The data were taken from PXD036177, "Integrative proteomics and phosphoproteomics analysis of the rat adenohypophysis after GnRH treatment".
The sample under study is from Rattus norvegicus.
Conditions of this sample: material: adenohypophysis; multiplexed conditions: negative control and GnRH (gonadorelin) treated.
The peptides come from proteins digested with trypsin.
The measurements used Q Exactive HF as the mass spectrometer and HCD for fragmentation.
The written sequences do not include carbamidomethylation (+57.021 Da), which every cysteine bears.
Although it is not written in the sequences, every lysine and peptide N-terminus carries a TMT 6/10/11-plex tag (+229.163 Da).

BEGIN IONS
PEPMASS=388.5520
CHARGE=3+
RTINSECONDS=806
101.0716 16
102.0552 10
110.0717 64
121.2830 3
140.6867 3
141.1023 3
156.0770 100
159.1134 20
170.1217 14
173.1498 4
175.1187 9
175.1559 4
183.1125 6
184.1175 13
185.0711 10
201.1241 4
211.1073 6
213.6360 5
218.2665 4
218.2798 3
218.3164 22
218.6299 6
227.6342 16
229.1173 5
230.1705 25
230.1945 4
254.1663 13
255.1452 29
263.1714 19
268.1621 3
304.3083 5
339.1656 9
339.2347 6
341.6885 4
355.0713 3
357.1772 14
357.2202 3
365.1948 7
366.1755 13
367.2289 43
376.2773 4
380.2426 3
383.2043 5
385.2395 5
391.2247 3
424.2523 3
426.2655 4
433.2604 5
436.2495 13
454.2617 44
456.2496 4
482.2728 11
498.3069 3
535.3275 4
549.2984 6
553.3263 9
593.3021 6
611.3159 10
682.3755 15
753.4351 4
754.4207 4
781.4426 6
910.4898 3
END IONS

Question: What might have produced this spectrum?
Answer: HSVEVQVH - confident

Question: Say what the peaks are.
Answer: imm(Q) at 101.0716 | imm(E) at 102.0552 | imm(H) at 110.0717 | y1 at 156.0770 | b1 2+ at 184.1175 | int VE-CO at 201.1241 | int VE-H2O at 211.1073 | b2-H2O 2+ at 218.6299 | b2 2+ at 227.6342 | int VE at 229.1173 | whole tag at 230.1705 | y2 at 255.1452 | b3-H2O 2+ at 268.1621 | int EVQ-H2O at 339.1656 | a1 at 339.2347 | b4 2+ at 341.6885 | int EVQ at 357.1772 | y3-H2O at 365.1948 | y3-NH3 at 366.1755 | b1 at 367.2289 | y3 at 383.2043 | b5 2+ at 391.2247 | a2 at 426.2655 | b2-H2O at 436.2495 | b2 at 454.2617 | y4 at 482.2728 | b3 at 553.3263 | y5-H2O at 593.3021 | y5 at 611.3159 | b4 at 682.3755 | b5 at 781.4426

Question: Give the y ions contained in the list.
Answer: y1, y2, y3, y4 and y5.

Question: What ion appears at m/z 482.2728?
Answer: Peak at m/z 482.2728, assigned y4: the last 4 residues (VQVH), charge 1+.

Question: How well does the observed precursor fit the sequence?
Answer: m/z (calc) = 388.5505; error = +3.8 ppm.

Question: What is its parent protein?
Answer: Cytosolic acyl coenzyme A thioester hydrolase (Acot7, Q64559), residues 135 to 142.